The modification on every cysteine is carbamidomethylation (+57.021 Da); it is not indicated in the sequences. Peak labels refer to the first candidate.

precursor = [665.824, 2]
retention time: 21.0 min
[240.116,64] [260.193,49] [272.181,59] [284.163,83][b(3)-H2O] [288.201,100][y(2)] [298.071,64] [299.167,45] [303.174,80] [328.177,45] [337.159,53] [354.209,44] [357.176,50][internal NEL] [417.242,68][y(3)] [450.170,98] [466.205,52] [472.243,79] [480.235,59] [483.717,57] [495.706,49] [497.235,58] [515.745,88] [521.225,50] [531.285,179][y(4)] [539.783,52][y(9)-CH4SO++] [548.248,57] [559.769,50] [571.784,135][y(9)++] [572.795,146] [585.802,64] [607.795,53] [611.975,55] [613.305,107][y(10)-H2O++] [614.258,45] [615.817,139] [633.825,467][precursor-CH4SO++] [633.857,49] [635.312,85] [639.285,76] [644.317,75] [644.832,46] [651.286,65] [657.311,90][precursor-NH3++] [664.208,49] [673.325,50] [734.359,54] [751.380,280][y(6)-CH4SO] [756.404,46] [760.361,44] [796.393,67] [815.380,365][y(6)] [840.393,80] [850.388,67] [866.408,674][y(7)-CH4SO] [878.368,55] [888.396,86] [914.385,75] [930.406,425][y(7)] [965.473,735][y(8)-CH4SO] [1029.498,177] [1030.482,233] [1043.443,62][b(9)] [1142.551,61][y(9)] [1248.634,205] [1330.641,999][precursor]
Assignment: STIVDM[Oxidation]HNELR
Reliability: 0.99
Mods: oxidation on M6
Molecular formula: C54H91N17O20S
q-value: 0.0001

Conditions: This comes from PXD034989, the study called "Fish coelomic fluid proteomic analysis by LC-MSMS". Cleavage enzyme: trypsin. The instrument used was timsTOF Pro.